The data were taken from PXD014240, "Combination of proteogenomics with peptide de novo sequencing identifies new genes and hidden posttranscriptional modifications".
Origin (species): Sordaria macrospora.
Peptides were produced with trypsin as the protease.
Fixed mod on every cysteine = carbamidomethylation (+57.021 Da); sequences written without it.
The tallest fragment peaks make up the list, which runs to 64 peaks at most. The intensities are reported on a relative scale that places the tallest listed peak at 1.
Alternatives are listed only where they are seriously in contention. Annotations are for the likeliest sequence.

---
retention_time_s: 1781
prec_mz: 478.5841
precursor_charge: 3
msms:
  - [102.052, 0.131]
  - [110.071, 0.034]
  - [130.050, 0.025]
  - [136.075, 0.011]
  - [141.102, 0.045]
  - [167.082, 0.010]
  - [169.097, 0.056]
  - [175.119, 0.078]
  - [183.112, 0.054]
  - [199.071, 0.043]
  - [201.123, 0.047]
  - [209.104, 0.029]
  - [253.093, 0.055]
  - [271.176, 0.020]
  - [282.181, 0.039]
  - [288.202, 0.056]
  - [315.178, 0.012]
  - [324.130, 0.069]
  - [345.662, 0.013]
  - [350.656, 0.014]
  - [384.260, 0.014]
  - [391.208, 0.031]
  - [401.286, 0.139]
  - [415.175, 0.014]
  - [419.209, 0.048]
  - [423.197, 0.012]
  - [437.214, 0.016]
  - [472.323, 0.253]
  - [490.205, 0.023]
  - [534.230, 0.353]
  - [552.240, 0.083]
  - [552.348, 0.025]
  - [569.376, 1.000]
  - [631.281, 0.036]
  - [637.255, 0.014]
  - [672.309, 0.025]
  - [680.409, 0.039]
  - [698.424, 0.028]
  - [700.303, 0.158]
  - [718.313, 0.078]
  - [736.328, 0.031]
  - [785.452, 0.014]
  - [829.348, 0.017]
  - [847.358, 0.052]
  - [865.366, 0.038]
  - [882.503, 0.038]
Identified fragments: 175.119: y(1) | 288.202: y(2) | 401.286: y(3) | 472.323: y(4) | 569.376: y(5) | 698.424: y(6) | 785.452: y(7) | 882.503: y(8) | 437.214: b(4) | 552.240: b(5) | 736.328: b(7) | 865.366: b(8) | 271.176: y(2)-NH3 | 384.260: y(3)-NH3 | 552.348: y(5)-NH3 | 680.409: y(6)-H2O | 534.230: b(5)-H2O | 631.281: b(6)-H2O | 718.313: b(7)-H2O | 847.358: b(8)-H2O | 201.123: a(2) | 141.102: internal-PA-CO | 169.097: internal-PA | 209.104: internal-AH | 253.093: internal-HD | 282.181: internal-PAL | 324.130: internal-AHD | 423.197: internal-VAHD | 110.071: immonium H
Match: EVAHDPSEPALLR, near certain
PTMs: none
Molecular formula: C62H100N18O21
Organism: Sordaria macrospora
Observed mass: 1432.730 Da
Residues the ladder does not order: E1-H4